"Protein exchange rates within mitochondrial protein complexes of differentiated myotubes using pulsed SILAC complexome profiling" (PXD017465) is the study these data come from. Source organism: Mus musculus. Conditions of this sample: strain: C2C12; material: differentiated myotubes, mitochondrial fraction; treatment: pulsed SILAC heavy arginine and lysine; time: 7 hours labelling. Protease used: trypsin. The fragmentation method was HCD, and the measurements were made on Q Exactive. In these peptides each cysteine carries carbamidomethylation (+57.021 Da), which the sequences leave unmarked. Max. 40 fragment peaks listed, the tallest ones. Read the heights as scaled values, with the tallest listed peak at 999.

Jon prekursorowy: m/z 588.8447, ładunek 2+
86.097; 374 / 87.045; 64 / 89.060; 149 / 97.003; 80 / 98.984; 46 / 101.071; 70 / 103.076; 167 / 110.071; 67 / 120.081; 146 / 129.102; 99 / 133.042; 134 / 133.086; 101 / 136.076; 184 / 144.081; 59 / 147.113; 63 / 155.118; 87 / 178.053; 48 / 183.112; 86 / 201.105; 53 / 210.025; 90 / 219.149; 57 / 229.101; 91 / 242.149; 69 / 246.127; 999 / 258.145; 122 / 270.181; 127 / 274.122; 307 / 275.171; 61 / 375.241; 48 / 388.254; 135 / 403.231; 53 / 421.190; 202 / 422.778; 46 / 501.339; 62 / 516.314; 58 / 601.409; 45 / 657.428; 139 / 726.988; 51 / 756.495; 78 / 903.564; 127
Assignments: [(147.113, "y1+"), (275.171, "y2+"), (388.254, "y3+"), (501.339, "y4+"), (657.428, "y6+"), (756.495, "y7+"), (903.564, "y8+"), (274.122, "b2+"), (421.190, "b3+"), (129.102, "y1-H2O+"), (258.145, "y2-NH3+"), (133.042, "a1+"), (246.127, "a2+"), (242.149, "internal LQ"), (270.181, "internal GVL"), (403.231, "internal FVGV"), (86.097, "immonium L/I"), (101.071, "immonium Q"), (120.081, "immonium F")]
Possible identities:
1. CLFVGVLLQK: almost certain
PTMs: only the fixed ones
Molecular formula: C55H93N13O13S
Calculated mass: 1175.6737 Da
Error: +1.0 ppm
Bond coverage: 7 of 9
Protein's organism: Mus musculus